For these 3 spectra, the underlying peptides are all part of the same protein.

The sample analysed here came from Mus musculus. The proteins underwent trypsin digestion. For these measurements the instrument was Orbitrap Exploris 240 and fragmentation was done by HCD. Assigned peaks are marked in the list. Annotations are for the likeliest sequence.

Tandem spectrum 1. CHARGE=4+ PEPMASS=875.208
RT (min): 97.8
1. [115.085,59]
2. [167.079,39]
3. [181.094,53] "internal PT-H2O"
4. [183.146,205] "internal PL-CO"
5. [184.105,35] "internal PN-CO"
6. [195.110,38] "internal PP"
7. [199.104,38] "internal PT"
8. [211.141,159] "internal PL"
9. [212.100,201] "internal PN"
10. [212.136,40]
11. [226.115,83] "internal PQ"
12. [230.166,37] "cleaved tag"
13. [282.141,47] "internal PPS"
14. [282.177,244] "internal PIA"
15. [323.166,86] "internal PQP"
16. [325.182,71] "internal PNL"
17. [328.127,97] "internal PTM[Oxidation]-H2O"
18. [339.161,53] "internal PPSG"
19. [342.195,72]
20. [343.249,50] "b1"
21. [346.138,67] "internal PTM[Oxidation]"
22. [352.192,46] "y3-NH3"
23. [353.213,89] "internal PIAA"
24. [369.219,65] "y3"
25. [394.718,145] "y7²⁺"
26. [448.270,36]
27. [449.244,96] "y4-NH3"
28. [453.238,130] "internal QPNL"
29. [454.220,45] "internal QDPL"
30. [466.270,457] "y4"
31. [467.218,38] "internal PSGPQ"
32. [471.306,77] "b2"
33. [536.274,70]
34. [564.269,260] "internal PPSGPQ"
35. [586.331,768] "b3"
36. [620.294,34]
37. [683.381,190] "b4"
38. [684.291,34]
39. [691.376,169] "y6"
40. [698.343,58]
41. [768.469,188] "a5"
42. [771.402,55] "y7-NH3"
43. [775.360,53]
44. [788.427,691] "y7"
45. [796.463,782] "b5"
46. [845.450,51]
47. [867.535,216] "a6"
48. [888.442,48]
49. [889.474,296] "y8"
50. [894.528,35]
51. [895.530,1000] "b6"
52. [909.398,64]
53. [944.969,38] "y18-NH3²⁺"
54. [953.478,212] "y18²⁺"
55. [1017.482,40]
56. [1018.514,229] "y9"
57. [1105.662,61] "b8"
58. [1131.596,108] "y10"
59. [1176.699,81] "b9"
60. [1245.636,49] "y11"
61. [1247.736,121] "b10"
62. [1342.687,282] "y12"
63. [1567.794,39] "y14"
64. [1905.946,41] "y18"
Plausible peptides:
1) [TMT6plex]-LQDPLVPIAAPTM[Oxidation]PPSGPQPNLETPPQPPPR [confident]

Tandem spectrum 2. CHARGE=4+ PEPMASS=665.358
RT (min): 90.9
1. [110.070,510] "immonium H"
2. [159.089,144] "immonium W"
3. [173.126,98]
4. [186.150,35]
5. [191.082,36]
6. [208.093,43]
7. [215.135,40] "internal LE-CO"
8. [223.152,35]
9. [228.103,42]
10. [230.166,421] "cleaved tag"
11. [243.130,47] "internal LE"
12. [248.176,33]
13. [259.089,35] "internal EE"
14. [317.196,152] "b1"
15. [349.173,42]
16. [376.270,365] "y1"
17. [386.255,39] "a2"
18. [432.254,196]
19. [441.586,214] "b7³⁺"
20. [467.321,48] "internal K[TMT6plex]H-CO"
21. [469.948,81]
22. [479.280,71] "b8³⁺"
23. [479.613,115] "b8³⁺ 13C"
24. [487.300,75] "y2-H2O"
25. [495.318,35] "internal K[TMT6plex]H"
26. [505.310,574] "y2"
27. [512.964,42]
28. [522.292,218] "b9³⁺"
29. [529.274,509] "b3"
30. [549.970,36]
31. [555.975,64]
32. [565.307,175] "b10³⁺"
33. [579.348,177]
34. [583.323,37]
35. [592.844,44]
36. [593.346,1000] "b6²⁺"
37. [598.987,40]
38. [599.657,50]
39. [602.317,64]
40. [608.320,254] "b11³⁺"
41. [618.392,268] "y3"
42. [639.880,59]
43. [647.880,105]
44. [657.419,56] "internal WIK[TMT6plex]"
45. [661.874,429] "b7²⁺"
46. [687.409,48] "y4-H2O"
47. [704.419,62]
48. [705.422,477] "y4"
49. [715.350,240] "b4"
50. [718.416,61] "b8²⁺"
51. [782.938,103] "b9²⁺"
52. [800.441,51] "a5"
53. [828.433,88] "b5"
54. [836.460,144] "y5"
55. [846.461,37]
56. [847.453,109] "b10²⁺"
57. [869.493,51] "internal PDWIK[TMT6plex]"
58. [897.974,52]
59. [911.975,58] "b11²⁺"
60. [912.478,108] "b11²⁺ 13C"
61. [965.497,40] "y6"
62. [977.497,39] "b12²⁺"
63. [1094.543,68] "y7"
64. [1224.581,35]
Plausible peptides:
1) [TMT6plex]-SPDWIK[TMT6plex]HLEEEMSLEK[TMT6plex] [confident]

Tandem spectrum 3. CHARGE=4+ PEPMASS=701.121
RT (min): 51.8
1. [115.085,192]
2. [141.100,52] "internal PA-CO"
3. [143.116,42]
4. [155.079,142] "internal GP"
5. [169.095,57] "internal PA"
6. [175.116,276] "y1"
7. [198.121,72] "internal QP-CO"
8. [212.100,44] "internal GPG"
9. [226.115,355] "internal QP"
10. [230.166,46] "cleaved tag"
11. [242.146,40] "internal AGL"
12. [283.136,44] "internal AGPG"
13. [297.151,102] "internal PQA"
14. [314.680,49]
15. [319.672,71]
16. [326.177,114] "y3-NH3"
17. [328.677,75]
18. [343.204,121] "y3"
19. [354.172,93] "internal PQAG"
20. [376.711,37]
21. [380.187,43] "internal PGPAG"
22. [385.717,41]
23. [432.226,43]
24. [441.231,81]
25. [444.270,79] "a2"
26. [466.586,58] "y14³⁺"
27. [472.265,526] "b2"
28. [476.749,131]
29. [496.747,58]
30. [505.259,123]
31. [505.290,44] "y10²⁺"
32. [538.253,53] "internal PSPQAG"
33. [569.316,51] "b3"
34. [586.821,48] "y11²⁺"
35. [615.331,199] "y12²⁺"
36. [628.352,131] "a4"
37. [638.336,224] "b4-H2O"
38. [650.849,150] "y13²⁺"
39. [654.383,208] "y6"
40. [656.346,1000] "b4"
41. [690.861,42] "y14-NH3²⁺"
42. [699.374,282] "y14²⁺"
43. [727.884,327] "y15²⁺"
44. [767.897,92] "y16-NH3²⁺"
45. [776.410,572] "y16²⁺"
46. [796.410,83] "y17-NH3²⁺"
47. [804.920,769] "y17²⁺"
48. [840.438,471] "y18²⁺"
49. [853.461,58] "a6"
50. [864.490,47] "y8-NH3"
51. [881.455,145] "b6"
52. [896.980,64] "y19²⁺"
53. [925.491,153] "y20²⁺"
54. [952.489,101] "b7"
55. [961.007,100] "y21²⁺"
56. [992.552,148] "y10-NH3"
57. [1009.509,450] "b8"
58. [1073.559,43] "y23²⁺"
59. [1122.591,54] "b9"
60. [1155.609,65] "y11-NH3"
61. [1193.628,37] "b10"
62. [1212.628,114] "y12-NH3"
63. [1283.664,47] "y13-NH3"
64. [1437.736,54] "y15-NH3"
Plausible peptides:
1) [TMT6plex]-NQPSPQAGLAGPGPAGYGAARPTIPAR [confident]

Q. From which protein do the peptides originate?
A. Synaptojanin-1 (Synj1, Q8CHC4).